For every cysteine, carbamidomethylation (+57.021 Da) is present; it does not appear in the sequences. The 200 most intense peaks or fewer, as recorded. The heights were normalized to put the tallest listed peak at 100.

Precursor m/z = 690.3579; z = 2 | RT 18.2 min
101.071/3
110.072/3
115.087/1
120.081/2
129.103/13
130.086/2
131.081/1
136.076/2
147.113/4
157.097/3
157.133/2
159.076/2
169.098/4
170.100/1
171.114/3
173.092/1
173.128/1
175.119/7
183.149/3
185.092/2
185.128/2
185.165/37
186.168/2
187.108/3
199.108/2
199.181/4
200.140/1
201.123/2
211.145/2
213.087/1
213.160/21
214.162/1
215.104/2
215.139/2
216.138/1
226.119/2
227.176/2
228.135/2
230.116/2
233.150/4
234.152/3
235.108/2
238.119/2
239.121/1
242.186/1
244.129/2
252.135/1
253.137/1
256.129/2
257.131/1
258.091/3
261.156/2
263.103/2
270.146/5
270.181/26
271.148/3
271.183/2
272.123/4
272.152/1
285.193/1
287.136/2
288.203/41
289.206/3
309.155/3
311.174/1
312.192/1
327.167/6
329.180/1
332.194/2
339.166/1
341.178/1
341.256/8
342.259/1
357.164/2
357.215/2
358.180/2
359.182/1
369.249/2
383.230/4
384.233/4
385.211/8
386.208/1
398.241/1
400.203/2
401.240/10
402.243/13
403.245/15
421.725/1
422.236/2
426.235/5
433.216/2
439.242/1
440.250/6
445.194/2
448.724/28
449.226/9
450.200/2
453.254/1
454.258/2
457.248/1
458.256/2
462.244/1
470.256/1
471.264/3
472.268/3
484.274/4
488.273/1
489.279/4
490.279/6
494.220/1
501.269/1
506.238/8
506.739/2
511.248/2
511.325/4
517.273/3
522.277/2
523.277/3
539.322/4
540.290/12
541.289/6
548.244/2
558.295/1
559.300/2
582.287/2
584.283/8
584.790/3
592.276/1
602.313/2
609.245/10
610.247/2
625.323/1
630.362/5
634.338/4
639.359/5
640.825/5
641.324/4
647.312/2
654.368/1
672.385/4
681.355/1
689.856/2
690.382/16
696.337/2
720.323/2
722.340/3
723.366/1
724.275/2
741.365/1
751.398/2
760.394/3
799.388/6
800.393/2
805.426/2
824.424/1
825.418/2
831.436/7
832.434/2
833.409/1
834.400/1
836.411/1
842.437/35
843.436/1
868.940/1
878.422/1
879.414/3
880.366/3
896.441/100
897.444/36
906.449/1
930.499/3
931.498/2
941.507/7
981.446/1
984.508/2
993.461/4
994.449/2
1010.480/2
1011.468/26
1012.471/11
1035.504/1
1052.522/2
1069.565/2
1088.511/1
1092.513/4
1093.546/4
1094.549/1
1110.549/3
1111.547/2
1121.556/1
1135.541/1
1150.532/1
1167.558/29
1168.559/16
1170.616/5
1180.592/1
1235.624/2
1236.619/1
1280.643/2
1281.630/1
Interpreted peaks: y1 +R 175.119, y2 +I 288.203, y4 +HD 540.290, y5 +V 639.359, y6 +C 799.388, y7 +P 896.441, y7^2 448.724, y8 +D 1011.468, y8^2 506.238, y10 +GV 1167.558, y10^2 584.283, y11 +L 1280.643, y11^2 640.825, b2 +VL 213.160, b3 +G 270.181, b4 +V 369.249, b5 +D 484.274, b7 +PC 741.365, b10 +VHD 1092.513, y3-NH3 386.208, y4-H2O 522.277, y7-NH3 879.414, y8-H2O 993.461, y8-NH3 994.449, y10-NH3 1150.532, a2 185.165, a3 242.186, a4 341.256, prec-H2O^2 681.355, int. GV-CO 129.103, int. GV 157.097, int. LG 171.114, int. DP-CO 185.092, int. VD-CO 187.108, int. DP 213.087, int. VD 215.104, int. PC 258.091, int. GVD 272.123, int. LGVD 385.211, int. PCVH 494.220, int. PCVHD 609.245, imm H 110.072, a2 iso1 186.168, b2 iso1 214.162, b3 iso1 271.183, y2 iso1 289.206, a4 iso1 342.259, y7^2 iso1 449.226, y8^2 iso1 506.739, y4 iso1 541.289, y10^2 iso1 584.790, int. PCVHD iso1 610.247, y11^2 iso1 641.324, y6 iso1 800.393, y7 iso1 897.444, y8 iso1 1012.471, y10 iso1 1168.559
Suggested sequence: VLGVDPCVHDIR
Chance of being right: 99%
Lower-ranked matches: none found
Mods: only the fixed ones
Molecular formula: C59H98N18O18S
Matched intensity: 58%
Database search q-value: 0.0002
Protein's organism: Vibrio cholerae
Stretches of unproven order: H9-D10
Further peaks fit a co-eluting peptide: LPTQVPDIGQANK, 2+, precursor 690.88. Ions: y1 147.113, b2 211.145, y2 261.156, b3 312.192, y3 332.194, b4 440.250, y5 517.273, b5 539.322, y6 630.362, b7 751.398, y8 842.437, y9 941.507, y10 1069.565, y11 1170.616

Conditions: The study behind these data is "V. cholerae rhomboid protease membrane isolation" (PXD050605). Species: Vibrio cholerae O1 biovar El Tor str. N16961. Peptides were generated by digestion with trypsin. Spectra from Orbitrap Fusion Lumos.